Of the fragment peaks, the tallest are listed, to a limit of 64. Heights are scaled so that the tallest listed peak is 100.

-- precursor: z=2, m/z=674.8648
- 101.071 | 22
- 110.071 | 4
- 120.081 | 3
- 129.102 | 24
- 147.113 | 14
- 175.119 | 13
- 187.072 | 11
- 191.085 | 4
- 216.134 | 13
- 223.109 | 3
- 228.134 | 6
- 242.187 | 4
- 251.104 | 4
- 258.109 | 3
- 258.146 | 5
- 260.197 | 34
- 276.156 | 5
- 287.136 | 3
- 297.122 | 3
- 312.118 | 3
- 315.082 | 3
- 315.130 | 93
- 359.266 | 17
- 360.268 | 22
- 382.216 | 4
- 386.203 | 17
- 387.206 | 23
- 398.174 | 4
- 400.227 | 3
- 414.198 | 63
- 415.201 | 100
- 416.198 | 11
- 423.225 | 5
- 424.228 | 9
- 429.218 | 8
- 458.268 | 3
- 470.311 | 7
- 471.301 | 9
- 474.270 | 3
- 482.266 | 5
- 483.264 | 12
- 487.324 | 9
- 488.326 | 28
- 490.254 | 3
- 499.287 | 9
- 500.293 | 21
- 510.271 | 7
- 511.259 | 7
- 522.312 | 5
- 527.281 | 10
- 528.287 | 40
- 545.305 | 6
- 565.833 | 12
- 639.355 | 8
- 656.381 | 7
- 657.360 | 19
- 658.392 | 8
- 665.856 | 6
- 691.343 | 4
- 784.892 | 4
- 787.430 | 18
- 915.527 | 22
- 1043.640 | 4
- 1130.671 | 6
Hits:
- SMSKKELAALDR: very strong, 99%
Formula: C56H101N17O19S
Precursor mass error: -2.2 ppm
Species: Akkermansia muciniphila
Residues whose order the peaks leave open: S1-M2, A9-D11
Identified fragments: 175.119: y1+; 191.085: a2+; 386.203: y3-NH3+; 416.198: b4-H2O+; 458.268: y8++; 474.270: y4+; 522.312: y9++; 528.287: y5-NH3+; 545.305: y5+; 565.833: y10++; 658.392: y6+; 665.856: precursor-H2O++; 691.343: b6+; 787.430: y7+; 915.527: y8+; 1043.640: y9+; 1130.671: y10+

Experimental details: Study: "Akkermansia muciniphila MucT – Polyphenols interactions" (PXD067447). The sample comes from Akkermansia muciniphila ATCC BAA-835. The sample: strain: MucT (ATCC BAA-835); material: cells; medium: basal medium; treatment: vehicle control; time: 21 h. The protease used was trypsin. Tandem mass spectra were obtained on Orbitrap Exploris 480 by means of HCD fragmentation.